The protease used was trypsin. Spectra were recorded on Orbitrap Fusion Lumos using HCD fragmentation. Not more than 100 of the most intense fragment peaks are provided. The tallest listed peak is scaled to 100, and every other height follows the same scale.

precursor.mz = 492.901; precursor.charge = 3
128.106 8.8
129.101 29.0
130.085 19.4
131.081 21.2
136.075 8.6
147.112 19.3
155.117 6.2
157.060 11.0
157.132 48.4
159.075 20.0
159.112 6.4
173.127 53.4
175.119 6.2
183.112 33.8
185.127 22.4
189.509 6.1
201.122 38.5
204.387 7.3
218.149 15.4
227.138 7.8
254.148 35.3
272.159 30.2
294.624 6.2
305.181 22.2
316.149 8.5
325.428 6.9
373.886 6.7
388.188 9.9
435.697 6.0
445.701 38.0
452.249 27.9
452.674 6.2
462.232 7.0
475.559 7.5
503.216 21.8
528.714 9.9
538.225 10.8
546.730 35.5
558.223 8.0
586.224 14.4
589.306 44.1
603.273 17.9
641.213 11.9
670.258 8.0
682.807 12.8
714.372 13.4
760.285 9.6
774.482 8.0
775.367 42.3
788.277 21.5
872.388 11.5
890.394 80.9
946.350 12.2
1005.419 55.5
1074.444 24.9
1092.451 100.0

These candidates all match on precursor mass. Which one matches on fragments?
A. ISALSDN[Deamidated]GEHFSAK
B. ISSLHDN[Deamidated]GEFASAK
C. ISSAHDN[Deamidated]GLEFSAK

Candidate A, ISALSDN[Deamidated]GEHFSAK.

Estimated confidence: high
Annotation: y1 (147.112) | y2 (218.149) | y3 (305.181) | y4 (452.249) | y5 (589.306) | y7 (775.367) | y7++ (388.188) | y8 (890.394) | y8++ (445.701) | y9 (1005.419) | y9++ (503.216) | y10 (1092.451) | y10++ (546.730) | y11++ (603.273) | b2 (201.122) | b3 (272.159) | y1-H2O (129.101) | y1-NH3 (130.085) | y8-H2O (872.388) | y10-H2O (1074.444) | b2-H2O (183.112) | b3-H2O (254.148) | a2 (173.127) | internal SA-CO (131.081) | internal AL-CO (157.132) | internal SA (159.075) | internal AL (185.127) | internal LSD (316.149)